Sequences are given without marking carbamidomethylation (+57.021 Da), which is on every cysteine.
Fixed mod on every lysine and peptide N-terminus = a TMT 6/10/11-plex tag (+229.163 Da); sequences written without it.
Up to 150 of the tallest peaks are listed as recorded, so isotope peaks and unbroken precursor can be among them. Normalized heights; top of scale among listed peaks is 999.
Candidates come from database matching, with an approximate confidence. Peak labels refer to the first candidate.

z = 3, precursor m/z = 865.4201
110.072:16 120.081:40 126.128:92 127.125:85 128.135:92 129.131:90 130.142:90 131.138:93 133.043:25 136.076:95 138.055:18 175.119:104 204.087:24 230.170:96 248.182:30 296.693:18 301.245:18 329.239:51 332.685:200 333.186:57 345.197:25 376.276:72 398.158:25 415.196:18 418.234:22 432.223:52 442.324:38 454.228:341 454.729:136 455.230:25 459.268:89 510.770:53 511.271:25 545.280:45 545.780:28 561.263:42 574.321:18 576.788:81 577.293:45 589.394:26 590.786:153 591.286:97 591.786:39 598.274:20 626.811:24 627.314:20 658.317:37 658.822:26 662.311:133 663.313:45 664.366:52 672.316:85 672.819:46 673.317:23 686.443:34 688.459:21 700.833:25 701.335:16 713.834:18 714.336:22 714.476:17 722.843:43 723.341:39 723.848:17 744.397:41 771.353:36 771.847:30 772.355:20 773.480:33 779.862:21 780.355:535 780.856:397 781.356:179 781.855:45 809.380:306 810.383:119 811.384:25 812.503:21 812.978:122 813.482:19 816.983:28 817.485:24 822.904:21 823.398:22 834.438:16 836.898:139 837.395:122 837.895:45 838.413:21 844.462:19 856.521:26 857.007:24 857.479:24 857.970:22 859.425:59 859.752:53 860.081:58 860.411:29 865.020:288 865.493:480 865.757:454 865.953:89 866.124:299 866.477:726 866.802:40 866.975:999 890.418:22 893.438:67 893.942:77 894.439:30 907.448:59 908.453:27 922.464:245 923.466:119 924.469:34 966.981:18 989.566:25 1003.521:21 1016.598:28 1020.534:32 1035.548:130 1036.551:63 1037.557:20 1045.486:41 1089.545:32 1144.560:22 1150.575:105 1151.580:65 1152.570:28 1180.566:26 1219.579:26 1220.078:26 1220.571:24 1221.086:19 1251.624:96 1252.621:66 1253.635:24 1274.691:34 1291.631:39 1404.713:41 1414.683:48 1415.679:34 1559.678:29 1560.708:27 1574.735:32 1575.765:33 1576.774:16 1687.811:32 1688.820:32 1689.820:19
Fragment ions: {"175.119": "y1 +R", "432.223": "y3 +QE", "561.263": "y4 +E", "662.311": "y5 +T", "809.380": "y6 +F", "922.464": "y7 +L", "1035.548": "y8 +I", "1150.575": "y9 +D", "1251.624": "y10 +T", "1414.683": "y11 +Y", "1687.811": "y13 +LC", "664.366": "b3 +RYD", "332.685": "b3^2+", "907.448": "b5 +QD", "454.228": "b5^2+", "1020.534": "b6 +L", "510.770": "b6^2+", "1180.566": "b7 +C", "590.786": "b7^2+", "672.316": "b8^2+ +Y", "722.843": "b9^2+ +T", "780.355": "b10^2+ +D", "836.898": "b11^2+ +I", "893.438": "b12^2+ +L", "966.981": "b13^2+ +F", "415.196": "y3-NH3", "890.418": "b5-NH3", "713.834": "b9-H2O^2+", "771.353": "b10-H2O^2+", "1152.570": "a7", "120.081": "immonium F", "133.043": "immonium C(cam)", "136.076": "immonium Y", "230.170": "tag ion", "126.128": "reporter ion", "127.125": "reporter ion", "128.135": "reporter ion", "129.131": "reporter ion", "130.142": "reporter ion", "131.138": "reporter ion", "333.186": "b3^2+ M+1", "454.729": "b5^2+ M+1", "455.230": "b5^2+ M+2", "511.271": "b6^2+ M+1", "591.286": "b7^2+ M+1", "591.786": "b7^2+ M+2", "663.313": "y5 M+1", "672.819": "b8^2+ M+1", "673.317": "b8^2+ M+2", "714.336": "b9-H2O^2+ M+1", "723.341": "b9^2+ M+1", "723.848": "b9^2+ M+2", "780.856": "b10^2+ M+1", "781.356": "b10^2+ M+2", "781.855": "b10^2+ M+3", "810.383": "y6 M+1", "811.384": "y6 M+2", "837.395": "b11^2+ M+1", "837.895": "b11^2+ M+2", "893.942": "b12^2+ M+1", "894.439": "b12^2+ M+2", "908.453": "b5 M+1", "923.466": "y7 M+1", "924.469": "y7 M+2", "1036.551": "y8 M+1", "1037.557": "y8 M+2", "1151.580": "y9 M+1", "1252.621": "y10 M+1", "1253.635": "y10 M+2", "1415.679": "y11 M+1", "1688.820": "y13 M+1", "1689.820": "y13 M+2"}
Peptide matches:
#1 RYDQDLCYTDILFTEQER: confident
PTMs: only the fixed ones
Theoretical neutral mass: 2593.2322 Da
Precursor error: +2.4 ppm
Intensity explained: 52%
Bonds covered: 13 of 17
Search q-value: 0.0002
Species: Rattus norvegicus
Order not fixed by the main ion series: R1-D3, Q4-D5, Q16-E17

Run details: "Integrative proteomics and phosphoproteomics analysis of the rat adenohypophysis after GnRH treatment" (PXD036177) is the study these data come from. The sample is from Rattus norvegicus. Recorded for this sample: material: adenohypophysis; multiplexed conditions: negative control and GnRH (gonadorelin) treated. Enzyme: trypsin. The fragmentation method was HCD, and the measurements were made on Q Exactive HF.